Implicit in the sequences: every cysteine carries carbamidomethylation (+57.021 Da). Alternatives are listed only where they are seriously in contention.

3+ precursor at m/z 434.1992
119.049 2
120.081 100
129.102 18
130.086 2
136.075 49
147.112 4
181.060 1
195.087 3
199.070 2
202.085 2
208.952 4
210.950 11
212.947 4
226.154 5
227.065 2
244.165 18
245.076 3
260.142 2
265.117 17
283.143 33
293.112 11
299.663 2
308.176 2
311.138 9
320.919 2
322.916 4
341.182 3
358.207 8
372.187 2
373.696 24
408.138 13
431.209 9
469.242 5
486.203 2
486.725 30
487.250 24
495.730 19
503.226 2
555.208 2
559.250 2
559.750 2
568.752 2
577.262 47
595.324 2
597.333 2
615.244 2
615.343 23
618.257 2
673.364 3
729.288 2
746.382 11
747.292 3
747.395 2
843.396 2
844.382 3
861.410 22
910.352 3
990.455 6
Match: FYEDMKENPK
Probability: 0.99
Other possibilities: none in contention
Backbone bonds with an ion: 9 of 9; Neutral mass: 1299.576 Da; Residues the ladder does not order: none
Peak assignments:
120.081 immonium F
129.102 y1-H2O
130.086 y1-NH3
136.075 immonium Y
147.112 y1
226.154 y2-H2O
227.065 ED-H2O internal
244.165 y2
245.076 ED internal
260.142 MK internal
265.117 YE-CO internal
283.143 a2
293.112 YE internal
299.663 y5-NH3^2
308.176 y5^2
311.138 b2
341.182 y3-NH3
358.207 y3
372.187 KEN internal
373.696 y6^2
408.138 YED internal
431.209 y7^2
469.242 y4-H2O
486.725 y8-H2O^2
487.250 y4
495.730 y8^2
503.226 MKEN internal
555.208 b4
568.752 y9-NH3^2
577.262 y9^2
597.333 y5-H2O
615.343 y5
746.382 y6
843.396 y7-H2O
844.382 y7-NH3
861.410 y7
990.455 y8

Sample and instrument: The analysed material came from Homo sapiens. The peptide ions were fragmented by HCD.